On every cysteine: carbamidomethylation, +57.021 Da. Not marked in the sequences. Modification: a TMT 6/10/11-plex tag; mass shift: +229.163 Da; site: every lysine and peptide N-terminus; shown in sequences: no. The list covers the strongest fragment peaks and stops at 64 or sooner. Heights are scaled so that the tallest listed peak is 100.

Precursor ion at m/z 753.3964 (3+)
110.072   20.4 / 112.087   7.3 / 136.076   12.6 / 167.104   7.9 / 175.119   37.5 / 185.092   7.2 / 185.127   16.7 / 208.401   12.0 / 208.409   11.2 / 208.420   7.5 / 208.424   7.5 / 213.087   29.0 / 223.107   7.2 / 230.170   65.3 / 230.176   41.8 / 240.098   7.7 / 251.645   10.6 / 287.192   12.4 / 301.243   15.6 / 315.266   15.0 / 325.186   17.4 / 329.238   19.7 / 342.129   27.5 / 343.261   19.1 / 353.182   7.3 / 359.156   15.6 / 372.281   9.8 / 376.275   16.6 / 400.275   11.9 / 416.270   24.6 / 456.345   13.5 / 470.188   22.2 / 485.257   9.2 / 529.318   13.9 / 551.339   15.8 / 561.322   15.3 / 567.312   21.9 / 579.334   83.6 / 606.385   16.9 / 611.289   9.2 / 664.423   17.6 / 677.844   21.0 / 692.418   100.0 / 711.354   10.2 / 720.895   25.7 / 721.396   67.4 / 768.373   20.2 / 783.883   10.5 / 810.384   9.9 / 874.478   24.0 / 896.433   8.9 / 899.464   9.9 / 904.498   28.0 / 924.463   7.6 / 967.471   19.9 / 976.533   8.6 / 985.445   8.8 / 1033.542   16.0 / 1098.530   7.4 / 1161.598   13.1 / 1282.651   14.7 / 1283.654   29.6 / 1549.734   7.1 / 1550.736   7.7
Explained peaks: immonium R-NH3 at 112.087, immonium Y at 136.076, y1 at 175.119, int PD-CO at 185.092, int IA at 185.127, int PD at 213.087, cleaved tag at 230.170, y4²⁺ at 251.645, a1 at 301.243, b1 at 329.238, int PDE at 342.129, b2 at 416.270, int PDEQ at 470.188, y4-NH3 at 485.257, a3 at 551.339, b3-H2O at 561.322, b3 at 579.334, a4 at 664.423, y12²⁺ at 677.844, b4 at 692.418, y6-NH3 at 711.354, y7-NH3 at 768.373, y14²⁺ at 783.883, y8-NH3 at 896.433, b6 at 904.498, y9-NH3 at 967.471, b7 at 1033.542, b8 at 1161.598, y14-NH3 at 1549.734, y14-NH3+i at 1550.736
Putative IDs:
1. VSYIPDEQIAQGPENGRR 99%
Precursor error: +0.9 ppm; Share of listed intensity explained: 57%; Bonds covered: 9 of 17; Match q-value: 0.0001; From protein: Insulin-like growth factor 2 mRNA-binding protein 1 (IGF2BP1, Q9NZI8); Location: 151-168; Organism: Homo sapiens; Stretches of unproven order: P5-D6, I9-E14, N15-R17

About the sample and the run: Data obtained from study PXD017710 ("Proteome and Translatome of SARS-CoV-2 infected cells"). The sample was taken from Homo sapiens. Conditions of this sample: run type: fraction series; material: cells; fraction: 3. enzyme=trypsin. Data were collected with HCD fragmentation on Q Exactive HF.